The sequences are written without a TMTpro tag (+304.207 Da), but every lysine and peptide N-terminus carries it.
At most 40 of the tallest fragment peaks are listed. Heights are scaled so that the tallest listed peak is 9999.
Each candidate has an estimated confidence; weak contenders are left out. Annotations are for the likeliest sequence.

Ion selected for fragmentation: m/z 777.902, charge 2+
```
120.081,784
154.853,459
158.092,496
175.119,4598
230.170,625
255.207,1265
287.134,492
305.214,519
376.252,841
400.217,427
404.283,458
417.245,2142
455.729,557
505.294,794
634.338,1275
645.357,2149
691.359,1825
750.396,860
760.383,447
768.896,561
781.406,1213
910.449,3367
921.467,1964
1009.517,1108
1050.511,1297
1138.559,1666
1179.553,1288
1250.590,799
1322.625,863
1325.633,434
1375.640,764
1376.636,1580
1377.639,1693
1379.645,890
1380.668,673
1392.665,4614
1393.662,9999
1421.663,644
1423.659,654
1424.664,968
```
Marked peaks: 120.081 -> immonium F, 158.092 -> y1-NH3, 175.119 -> y1, 287.134 -> y2-NH3, 305.214 -> cleaved tag, 376.252 -> b1, 400.217 -> y3-NH3, 417.245 -> y3, 505.294 -> b2, 634.338 -> b3, 645.357 -> y5, 768.896 -> precursor-H2O 2+, 781.406 -> b4, 910.449 -> b5, 921.467 -> y7, 1009.517 -> b6, 1050.511 -> y8, 1138.559 -> b7, 1179.553 -> y9
Top hit: AEEFEVELER
Probability: 99%
Not ruled out: -
Molecular formula: C62[13C]7H108N14[15N]2O24 | Matched intensity: 46% | Cleavages seen: 8 of 9 | Measured neutral mass: 1553.789 Da | Peptide ends: one end was not made by the enzyme

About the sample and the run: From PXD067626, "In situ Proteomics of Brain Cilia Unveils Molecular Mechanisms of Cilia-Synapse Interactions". The sample was prepared from Mus musculus. The sample: extract: streptavidin-enriched biotinylated proteins; fraction: fraction 2. Protease used: trypsin. Fragmentation by HCD.